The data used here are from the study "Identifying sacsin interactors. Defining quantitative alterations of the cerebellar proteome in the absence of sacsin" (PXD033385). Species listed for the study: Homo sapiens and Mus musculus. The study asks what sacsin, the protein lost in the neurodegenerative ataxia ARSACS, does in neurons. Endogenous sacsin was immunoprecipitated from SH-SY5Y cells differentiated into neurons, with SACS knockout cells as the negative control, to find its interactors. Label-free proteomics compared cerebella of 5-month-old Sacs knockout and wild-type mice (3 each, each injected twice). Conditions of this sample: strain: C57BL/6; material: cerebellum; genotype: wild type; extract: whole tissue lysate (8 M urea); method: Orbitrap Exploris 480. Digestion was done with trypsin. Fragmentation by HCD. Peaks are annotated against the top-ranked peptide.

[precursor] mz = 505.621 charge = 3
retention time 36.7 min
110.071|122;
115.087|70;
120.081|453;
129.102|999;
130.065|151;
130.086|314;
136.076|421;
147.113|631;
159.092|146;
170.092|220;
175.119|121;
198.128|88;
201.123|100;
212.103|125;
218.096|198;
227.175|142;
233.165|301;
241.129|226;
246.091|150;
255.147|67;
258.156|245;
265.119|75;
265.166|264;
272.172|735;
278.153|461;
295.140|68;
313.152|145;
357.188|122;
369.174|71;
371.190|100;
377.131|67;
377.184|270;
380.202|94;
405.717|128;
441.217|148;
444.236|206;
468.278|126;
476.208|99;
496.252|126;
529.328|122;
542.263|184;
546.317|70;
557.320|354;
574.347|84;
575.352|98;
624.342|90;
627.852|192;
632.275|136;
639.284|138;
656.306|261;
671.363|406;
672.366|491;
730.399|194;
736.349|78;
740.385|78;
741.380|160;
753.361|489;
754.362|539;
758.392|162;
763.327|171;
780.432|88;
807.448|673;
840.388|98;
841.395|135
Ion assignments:
175.119	y(1) +R
272.172	y(2) +P
807.448	y(9)
468.278	y(10)++ +K
546.317	y(12)++ +GV
627.852	y(13)++ +Y
255.147	y(2)-NH3
233.165	a(2)
212.103	internal GPG
120.081	F immonium
136.076	Y immonium
Rank 1: LFYGVKPGPGVGAPR - probable
Mods: none; Elemental formula: C72H111N19O17; Theoretical neutral mass: 1513.8405 Da; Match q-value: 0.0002; From protein: Phostensin (Ppp1r18, Q8BQ30); Residues whose order the peaks leave open: L1-F2, G4-V5, P7-A13
Probably mixed in: TRWLNSPNTYMK [z=3] - y(1) 147.113, b(2) 258.156, y(2) 278.153, y(3) 441.217, b(3) 444.236, y(4) 542.263, b(4) 557.320, y(5) 656.306, b(5) 671.363, y(6) 753.361, b(6) 758.392, y(7) 840.388